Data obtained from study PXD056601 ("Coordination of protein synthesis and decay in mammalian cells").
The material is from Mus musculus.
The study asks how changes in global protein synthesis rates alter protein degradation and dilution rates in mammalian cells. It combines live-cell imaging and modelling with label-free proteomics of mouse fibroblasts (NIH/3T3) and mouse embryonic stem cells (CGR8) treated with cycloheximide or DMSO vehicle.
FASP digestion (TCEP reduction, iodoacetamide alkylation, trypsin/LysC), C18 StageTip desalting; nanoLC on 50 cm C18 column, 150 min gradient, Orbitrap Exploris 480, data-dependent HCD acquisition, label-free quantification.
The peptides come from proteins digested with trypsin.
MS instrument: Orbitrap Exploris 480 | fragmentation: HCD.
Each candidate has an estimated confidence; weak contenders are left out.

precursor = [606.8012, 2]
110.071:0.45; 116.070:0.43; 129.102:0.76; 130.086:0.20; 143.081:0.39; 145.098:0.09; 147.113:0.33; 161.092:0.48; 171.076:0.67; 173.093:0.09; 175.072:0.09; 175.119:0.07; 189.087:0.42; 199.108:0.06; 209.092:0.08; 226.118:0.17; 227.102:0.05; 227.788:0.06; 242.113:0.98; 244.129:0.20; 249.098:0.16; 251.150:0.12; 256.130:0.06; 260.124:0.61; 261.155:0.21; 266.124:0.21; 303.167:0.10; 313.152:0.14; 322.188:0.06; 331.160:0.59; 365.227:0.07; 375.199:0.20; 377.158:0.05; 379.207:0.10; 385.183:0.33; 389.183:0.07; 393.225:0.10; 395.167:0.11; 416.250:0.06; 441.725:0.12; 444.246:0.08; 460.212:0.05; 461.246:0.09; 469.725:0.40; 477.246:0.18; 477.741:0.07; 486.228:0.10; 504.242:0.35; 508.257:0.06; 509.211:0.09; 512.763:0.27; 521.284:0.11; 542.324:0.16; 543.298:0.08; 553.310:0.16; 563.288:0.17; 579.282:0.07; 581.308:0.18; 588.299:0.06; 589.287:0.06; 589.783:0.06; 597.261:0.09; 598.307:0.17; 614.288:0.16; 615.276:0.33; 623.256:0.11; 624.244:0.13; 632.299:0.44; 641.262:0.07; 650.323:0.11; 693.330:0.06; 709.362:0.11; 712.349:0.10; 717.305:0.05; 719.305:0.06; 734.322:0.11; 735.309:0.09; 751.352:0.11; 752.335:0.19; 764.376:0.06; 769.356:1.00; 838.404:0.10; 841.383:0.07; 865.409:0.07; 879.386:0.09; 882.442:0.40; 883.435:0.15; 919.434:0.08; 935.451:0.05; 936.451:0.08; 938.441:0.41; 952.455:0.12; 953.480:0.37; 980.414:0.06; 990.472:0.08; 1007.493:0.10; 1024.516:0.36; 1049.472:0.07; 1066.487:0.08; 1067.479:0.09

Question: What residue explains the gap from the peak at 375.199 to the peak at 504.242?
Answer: A difference of 129.043 is observed; it matches glutamate (E), residue mass 129.043.

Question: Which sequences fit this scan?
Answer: STAALHQENNK
Estimated confidence: 99%
Alternative assignments: none close

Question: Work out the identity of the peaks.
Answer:
- 147.11: y1
- 261.16: y2
- 375.20: y3
- 504.24: y4
- 632.30: y5
- 769.36: y6
- 385.18: y6²⁺
- 882.44: y7
- 441.73: y7²⁺
- 953.48: y8
- 477.25: y8²⁺
- 1024.52: y9
- 512.76: y9²⁺
- 563.29: y10²⁺
- 189.09: b2
- 260.12: b3
- 331.16: b4
- 444.25: b5
- 581.31: b6
- 709.36: b7
- 838.40: b8
- 952.46: b9
- 1066.49: b10
- 129.10: y1-H2O
- 130.09: y1-NH3
- 244.13: y2-NH3
- 486.23: y4-H2O
- 614.29: y5-H2O
- 615.28: y5-NH3
- 751.35: y6-H2O
- 752.34: y6-NH3
- 865.41: y7-NH3
- 936.45: y8-NH3
- 1007.49: y9-NH3
- 171.08: b2-H2O
- 242.11: b3-H2O
- 313.15: b4-H2O
- 1049.47: b10-NH3
- 161.09: a2
- 303.17: a4
- 416.25: a5
- 553.31: a6
- 143.08: AA internal
- 145.10: TA-CO internal
- 173.09: TA internal
- 251.15: LH internal
- 266.12: HQ internal
- 322.19: ALH internal
- 377.16: HQE-H2O internal
- 379.21: LHQ internal
- 393.23: AALH internal
- 395.17: HQE internal
- 509.21: HQEN internal
- 110.07: imm H
Further peaks fit a co-eluting peptide: SSVPENHAQSR [z=2] - b2 175.07, y1 175.12, y4 461.25, y5 598.31, y6 712.35, y8 938.44